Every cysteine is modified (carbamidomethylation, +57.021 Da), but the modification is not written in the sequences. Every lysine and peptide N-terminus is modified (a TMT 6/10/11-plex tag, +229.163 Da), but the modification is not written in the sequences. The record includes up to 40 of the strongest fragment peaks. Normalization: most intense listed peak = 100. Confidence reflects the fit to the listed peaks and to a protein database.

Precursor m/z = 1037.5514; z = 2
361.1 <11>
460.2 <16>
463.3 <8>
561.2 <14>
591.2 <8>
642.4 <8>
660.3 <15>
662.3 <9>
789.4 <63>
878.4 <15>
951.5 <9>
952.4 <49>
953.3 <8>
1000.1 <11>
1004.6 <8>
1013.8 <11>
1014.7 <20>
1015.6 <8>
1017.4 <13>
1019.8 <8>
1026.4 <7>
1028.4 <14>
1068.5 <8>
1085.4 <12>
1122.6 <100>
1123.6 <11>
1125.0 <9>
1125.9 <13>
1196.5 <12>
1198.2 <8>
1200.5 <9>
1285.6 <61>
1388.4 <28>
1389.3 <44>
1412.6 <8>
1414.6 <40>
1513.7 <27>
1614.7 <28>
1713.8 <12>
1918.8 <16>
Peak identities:
* 361.1 = b1
* 460.2 = b2
* 463.3 = y2
* 561.2 = b3
* 591.2 = y3
* 642.4 = b4-H2O
* 660.3 = b4
* 662.3 = y4
* 789.4 = b5
* 878.4 = y6
* 952.4 = b6
* 953.3 = b6 isotope
* 1028.4 = precursor-H2O²⁺
* 1122.6 = y8
* 1123.6 = y8 isotope
* 1196.5 = b8
* 1285.6 = y9
* 1412.6 = b10
* 1414.6 = y10
* 1513.7 = y11
* 1614.7 = y12
* 1713.8 = y13
Matches:
1. MVTVEYPFSEAQSK (confidence 0.99)
Mods: only the fixed ones
Chemical formula: C88[13C]8H150N18[15N]2O28S
Calculated monoisotopic mass: 2073.0858 Da
Mass error: +1.2 ppm
Intensity explained: 69%
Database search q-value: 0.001
Source protein: von Willebrand factor (VWF, P04275)
Protein positions: 1545-1558
Taxon: Homo sapiens
Measured neutral mass: 2073.088 Da
Peptide ends: one end was not made by the enzyme
Residues the ladder does not order: P7-F8, S9-E10, S13-K14

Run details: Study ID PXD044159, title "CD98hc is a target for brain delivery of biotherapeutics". Organism of origin: Homo sapiens. Peptides were generated by digestion with trypsin. Mass spectrometer: Orbitrap Fusion. Fragmentation method: CID. Fragment tolerance: 0.5 m/z.